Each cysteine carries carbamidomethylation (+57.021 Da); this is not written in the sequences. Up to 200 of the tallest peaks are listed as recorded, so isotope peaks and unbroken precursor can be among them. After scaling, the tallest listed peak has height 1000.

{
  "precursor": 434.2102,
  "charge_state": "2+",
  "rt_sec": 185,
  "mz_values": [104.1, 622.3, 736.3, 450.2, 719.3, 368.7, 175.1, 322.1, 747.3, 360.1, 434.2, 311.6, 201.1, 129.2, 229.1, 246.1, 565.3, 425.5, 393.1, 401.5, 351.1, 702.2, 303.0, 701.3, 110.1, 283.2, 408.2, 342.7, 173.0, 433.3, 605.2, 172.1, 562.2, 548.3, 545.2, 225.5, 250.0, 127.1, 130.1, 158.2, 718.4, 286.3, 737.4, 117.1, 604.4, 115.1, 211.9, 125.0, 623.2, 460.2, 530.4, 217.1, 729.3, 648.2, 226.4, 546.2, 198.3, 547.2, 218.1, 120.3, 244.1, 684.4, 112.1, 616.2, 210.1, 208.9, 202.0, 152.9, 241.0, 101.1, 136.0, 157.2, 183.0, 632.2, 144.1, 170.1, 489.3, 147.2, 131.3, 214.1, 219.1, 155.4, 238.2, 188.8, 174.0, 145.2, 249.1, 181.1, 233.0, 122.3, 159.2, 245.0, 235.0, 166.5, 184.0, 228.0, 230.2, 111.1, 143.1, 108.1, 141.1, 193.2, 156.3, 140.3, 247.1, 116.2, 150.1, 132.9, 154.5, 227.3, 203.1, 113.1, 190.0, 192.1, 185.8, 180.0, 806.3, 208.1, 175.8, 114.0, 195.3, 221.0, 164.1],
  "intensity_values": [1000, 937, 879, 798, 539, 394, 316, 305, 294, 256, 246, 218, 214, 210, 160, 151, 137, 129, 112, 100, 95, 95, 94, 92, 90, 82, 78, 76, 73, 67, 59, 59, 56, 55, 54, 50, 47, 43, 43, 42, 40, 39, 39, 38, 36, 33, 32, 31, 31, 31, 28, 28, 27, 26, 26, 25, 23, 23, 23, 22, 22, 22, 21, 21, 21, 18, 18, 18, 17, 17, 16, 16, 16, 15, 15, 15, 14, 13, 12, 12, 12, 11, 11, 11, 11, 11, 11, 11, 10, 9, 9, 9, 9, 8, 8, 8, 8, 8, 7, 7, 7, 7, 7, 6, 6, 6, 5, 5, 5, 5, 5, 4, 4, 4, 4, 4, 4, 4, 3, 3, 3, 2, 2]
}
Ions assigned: 622.3 (y5), 736.3 (y6), 450.2 (y3), 719.3 (y6-NH3), 368.7 (y6 2+), 175.1 (y1), 322.1 (y2), 311.6 (y5 2+), 229.1 (b2-NH3), 246.1 (b2), 565.3 (y4), 303.0 (b3), 283.2 (y4 2+), 548.3 (y4-NH3), 718.4 (y6-H2O), 737.4 (y6 iso1), 604.4 (y5-H2O), 623.2 (y5 iso1), 546.2 (b5)
Best candidate: MNGDKFR, 99%
Calculated mass: 866.4069 Da; Precursor mass error: -1.2 ppm; Matched intensity: 52%; Backbone bonds with an ion: 6 of 6; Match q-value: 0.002; Neutral mass: 866.406 Da; Order taken from the database: none

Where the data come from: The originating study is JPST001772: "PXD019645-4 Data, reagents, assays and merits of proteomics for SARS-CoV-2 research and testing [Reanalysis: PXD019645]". The peptides result from digestion with trypsin. Spectra were acquired on Orbitrap Fusion Lumos. Fragments were measured at unit resolution, so match them within 0.5 m/z.